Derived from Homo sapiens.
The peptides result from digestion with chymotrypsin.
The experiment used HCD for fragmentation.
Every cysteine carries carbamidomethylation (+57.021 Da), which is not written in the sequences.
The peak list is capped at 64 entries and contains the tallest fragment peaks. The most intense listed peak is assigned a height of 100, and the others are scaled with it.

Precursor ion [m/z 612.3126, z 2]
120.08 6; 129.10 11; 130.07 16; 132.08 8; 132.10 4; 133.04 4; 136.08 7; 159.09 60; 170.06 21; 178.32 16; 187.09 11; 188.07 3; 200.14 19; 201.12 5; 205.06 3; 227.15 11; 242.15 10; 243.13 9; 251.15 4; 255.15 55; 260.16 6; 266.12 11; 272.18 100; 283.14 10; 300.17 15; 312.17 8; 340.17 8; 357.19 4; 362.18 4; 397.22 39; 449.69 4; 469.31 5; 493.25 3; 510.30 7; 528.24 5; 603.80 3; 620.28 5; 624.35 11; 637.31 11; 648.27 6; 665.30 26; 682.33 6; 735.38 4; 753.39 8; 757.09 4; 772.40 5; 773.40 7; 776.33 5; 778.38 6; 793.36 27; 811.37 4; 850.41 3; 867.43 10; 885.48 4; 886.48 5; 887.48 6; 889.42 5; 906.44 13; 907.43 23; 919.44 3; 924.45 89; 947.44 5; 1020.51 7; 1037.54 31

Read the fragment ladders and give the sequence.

The precursor has m/z 612.3126 and charge 2+, which gives a neutral mass of 1222.611 Da.

y ions, from the C-terminus, starting at water plus a proton (19.018):
y1 132.10: +113.08 = L/I
y2 260.16: +128.06 = Q
y3 397.22: +137.06 = H
y4 510.30: +113.08 = L/I
y5 624.35: +114.05 = N
y6 753.39: +129.04 = E
y7 867.43: +114.04 = N
y8 924.45: +57.02 = G
y9 1037.54: +113.09 = L/I
Intact peptide (MH+) less the final y ion: 186.08 = W

The b ions, taken from the N-terminus, build up from a proton (1.007):
b2 300.17: +299.16 = perhaps L/I + W (order unknown)
b3 357.19: +57.02 = G

With a calculated mass of 1222.609 Da, WLGNENLHQL is the matched peptide. The ladders do not distinguish L from I.

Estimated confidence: 0.99
What each peak is: y1+ at 132.10, imm. W at 159.09, y2-H2O+ at 242.15, y2-NH3+ at 243.13, int. LH at 251.15, y2+ at 260.16, int. HQ at 266.12, a2+ at 272.18, b2+ at 300.17, b3+ at 357.19, y3+ at 397.22, int. NLHQ at 493.25, y4+ at 510.30, parent-NH3++ at 603.80, y5+ at 624.35, y6-H2O+ at 735.38, y6+ at 753.39, y7-NH3+ at 850.41, y7+ at 867.43, y8-H2O+ at 906.44, y8-NH3+ at 907.43, y8+ at 924.45, b8-NH3+ at 947.44, y9-NH3+ at 1020.51, y9+ at 1037.54